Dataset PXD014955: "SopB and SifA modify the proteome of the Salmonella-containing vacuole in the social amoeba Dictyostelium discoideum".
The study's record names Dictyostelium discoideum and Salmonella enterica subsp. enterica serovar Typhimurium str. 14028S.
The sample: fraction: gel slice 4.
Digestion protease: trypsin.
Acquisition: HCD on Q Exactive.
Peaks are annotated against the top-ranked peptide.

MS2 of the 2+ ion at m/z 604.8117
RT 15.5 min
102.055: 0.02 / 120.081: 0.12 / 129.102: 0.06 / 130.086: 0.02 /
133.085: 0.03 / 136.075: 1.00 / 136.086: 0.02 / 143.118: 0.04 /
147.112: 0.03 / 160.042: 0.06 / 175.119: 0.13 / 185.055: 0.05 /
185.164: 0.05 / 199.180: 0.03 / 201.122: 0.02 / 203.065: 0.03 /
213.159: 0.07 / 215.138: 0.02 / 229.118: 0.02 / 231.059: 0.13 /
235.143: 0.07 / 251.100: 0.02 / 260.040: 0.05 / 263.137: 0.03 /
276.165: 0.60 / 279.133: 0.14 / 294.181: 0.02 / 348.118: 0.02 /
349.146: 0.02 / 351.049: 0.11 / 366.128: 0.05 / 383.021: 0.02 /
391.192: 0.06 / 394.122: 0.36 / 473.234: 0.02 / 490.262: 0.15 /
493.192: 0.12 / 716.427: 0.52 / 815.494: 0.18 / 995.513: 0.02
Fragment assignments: y1 175.119, y2 276.165, y3 391.192, y4 490.262, y6 716.427, y7 815.494, b2 231.059, b3 394.122, b4 493.192, y4-NH3 473.234, a2 203.065, a3 366.128, int(VL-CO) 185.164, int(VL) 213.159, int(YV-CO) 235.143, int(YV) 263.137, immonium Y 136.075
Best hit: DDYVLIVDTR
Est. probability: 99%
Modified residues: none
Chemical formula: C53H85N13O19
Calculated monoisotopic mass: 1207.6085 Da
Bond coverage: 7 of 9
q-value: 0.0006
Source protein: PDZ domain-containing protein (sort1, Q54GL5)
Order taken from the database: none